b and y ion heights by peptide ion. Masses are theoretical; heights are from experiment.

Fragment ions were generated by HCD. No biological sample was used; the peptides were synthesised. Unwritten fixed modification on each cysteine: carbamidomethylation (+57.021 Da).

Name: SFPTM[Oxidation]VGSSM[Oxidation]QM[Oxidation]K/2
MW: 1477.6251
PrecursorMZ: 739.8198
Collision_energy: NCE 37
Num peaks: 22
147.113 12 y1
235.108 13 b2
294.148 19 y2
332.160 1 b3
400.667 2 y7++
422.207 6 y3
450.202 2 y8++
523.719 2 y9++
569.242 6 y4
574.243 5 y10++
580.244 1 b5
622.770 9 y11++
656.274 12 y5
679.312 21 b6
736.333 100 b7
743.306 12 y6
800.328 58 y7
823.365 2 b8
899.396 31 y8
1046.432 8 y9
1147.479 5 y10
1244.532 2 y11

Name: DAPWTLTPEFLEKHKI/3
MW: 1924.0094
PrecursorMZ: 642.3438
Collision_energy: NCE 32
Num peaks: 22
132.102 13 y1
187.071 18 b2
260.197 30 y2
263.179 3 y4++
384.242 8 y6++
397.256 29 y3
457.777 25 y7++
525.351 14 y4
570.824 91 y9++
621.348 61 y10++
654.393 27 y5
677.890 29 y11++
728.414 100 y12++
767.477 16 y6
821.454 52 y13++
869.980 24 y14++
914.546 14 y7
1043.588 6 y8
1140.641 56 y9
1241.689 11 y10
1354.773 5 y11
1455.821 3 y12

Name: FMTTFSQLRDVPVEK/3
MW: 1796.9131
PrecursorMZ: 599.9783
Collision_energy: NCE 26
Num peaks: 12
147.113 3 y1
276.155 3 y2
279.116 11 b2
380.164 1 b3
472.277 5 y4
571.345 3 y5
585.828 6 y10++
659.362 13 y11++
663.829 6 b11++
709.886 22 y12++
760.409 100 y13++
825.930 15 y14++

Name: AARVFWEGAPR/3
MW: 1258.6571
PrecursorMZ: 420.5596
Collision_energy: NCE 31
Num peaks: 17
136.589 2 y2++
143.081 2 b2
175.119 17 y1
272.172 20 y2
299.183 8 b3
343.209 5 y3
366.203 5 b6++
398.251 8 b4
400.230 100 y4
430.724 2 b7++
529.273 41 y5
545.319 46 b5
559.299 4 y9++
594.817 4 y10++
715.352 7 y6
731.399 27 b6
860.441 2 b7

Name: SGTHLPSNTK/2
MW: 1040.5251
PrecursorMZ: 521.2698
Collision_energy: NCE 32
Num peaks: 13
147.113 18 y1
248.160 13 y2
362.203 5 y3
383.167 30 b4
398.719 37 y7++
449.243 18 y8++
477.754 4 y9++
496.251 48 b5
546.288 100 y5
659.372 43 y6
794.379 8 b8
796.431 8 y7
895.427 7 b9

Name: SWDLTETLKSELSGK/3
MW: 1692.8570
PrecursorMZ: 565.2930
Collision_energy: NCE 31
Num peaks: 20
147.113 3 y1
204.134 4 y2
274.119 23 b2
291.166 6 y3
374.714 1 y7++
389.146 6 b3
404.250 3 y4
481.779 3 y9++
533.293 1 y5
546.301 5 y10++
596.825 23 y11++
620.325 8 y6
653.367 19 y12++
710.880 100 y13++
748.420 7 y7
803.920 3 y14++
861.504 4 y8
962.552 6 y9
1091.594 5 y10
1192.642 4 y11

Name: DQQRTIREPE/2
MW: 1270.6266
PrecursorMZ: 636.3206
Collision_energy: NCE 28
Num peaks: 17
148.060 3 y1
244.093 3 b2
245.113 14 y2
372.151 1 b3
374.156 1 y3
449.746 7 b7++
450.749 1 y7++
514.268 26 b8++
514.778 12 y8++
528.253 2 b4
530.257 4 y4
562.794 4 b9++
578.807 100 y9++
629.300 1 b5
643.341 2 y5
742.384 2 b6
744.389 3 y6

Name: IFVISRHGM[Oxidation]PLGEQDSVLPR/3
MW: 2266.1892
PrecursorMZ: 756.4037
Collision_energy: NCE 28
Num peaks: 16
175.119 28 y1
261.160 95 b2
272.172 27 y2
385.256 22 y3
529.284 100 b9++
571.356 34 y5
605.825 53 y11++
634.353 69 b11++
727.385 26 b13++
776.383 28 y14++
791.414 34 b14++
954.491 67 y17++
1000.506 62 y9
1004.026 93 y18++
1077.560 35 y19++
1210.643 37 y11